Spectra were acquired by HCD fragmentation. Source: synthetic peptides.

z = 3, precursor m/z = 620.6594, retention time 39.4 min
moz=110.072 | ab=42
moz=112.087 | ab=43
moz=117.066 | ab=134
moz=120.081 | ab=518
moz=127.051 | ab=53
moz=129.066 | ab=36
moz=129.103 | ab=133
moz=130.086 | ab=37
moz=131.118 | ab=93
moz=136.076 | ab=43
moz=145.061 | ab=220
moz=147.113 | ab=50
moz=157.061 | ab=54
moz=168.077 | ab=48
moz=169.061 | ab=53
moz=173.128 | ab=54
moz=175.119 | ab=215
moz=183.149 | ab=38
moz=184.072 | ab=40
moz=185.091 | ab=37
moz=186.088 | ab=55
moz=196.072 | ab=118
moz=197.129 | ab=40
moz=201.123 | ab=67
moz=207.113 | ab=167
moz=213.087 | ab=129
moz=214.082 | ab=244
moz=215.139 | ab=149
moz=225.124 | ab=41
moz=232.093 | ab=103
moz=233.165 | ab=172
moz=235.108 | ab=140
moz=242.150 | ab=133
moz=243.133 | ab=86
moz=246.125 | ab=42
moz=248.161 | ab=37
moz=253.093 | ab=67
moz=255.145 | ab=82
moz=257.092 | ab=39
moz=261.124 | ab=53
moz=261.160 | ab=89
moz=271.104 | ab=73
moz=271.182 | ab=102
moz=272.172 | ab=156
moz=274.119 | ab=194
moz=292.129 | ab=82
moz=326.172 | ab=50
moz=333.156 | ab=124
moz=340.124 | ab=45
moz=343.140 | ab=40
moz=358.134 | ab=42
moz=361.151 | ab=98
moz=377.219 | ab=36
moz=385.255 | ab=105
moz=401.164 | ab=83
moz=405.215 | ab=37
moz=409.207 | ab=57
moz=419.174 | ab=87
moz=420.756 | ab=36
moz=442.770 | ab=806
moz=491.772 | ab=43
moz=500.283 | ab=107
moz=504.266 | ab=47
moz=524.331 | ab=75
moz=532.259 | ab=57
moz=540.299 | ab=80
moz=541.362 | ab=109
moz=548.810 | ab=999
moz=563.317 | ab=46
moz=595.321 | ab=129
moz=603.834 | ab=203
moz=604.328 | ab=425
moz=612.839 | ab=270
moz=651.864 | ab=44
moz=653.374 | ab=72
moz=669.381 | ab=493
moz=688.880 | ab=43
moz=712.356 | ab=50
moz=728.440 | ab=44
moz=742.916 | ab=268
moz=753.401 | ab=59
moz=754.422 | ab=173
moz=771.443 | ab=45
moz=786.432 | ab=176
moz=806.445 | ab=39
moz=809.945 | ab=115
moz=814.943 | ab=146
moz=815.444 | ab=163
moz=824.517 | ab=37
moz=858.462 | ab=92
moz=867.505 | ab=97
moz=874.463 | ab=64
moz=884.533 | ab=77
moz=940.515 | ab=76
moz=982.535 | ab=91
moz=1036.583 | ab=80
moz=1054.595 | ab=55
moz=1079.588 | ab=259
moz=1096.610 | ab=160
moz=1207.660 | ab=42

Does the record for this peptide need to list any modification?
No reportable modification.

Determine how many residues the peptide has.
Length: 17 residues.

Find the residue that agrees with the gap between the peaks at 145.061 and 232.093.
A gap of 87.032 fits serine (S), residue mass 87.032.

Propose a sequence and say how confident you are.
GSSGSFLQPDITERLPR - 0.99

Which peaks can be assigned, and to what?
175.119 (y1), 272.172 (y2), 385.255 (y3), 541.362 (y4), 271.182 (y4 2+), 771.443 (y6), 884.533 (y7), 442.770 (y7 2+), 500.283 (y8 2+), 1096.610 (y9), 548.810 (y9 2+), 612.839 (y10 2+), 669.381 (y11 2+), 742.916 (y12 2+), 786.432 (y13 2+), 814.943 (y14 2+), 858.462 (y15 2+), 145.061 (b2), 232.093 (b3), 255.145 (y2-NH3), 524.331 (y4-NH3), 653.374 (y5-NH3), 754.422 (y6-NH3), 377.219 (y6-H2O 2+), 867.505 (y7-NH3), 982.535 (y8-NH3), 491.772 (y8-NH3 2+), 1079.588 (y9-NH3), 540.299 (y9-NH3 2+), 603.834 (y10-H2O 2+), 604.328 (y10-NH3 2+), 127.051 (b2-H2O), 214.082 (b3-H2O), 271.104 (b4-H2O), 358.134 (b5-H2O), 117.066 (a2), 185.091 (int. PD-CO), 197.129 (int. IT-H2O), 207.113 (int. SF-CO), 213.087 (int. PD), 215.139 (int. IT), 233.165 (int. FL-CO), 235.108 (int. SF), 242.150 (int. LQ), 261.160 (int. FL), 274.119 (int. GSF-H2O), 292.129 (int. GSF), 326.172 (int. PDI), 405.215 (int. GSFL), 112.087 (immonium R-NH3), 120.081 (immonium F), 815.444 (y14 2+ 13C)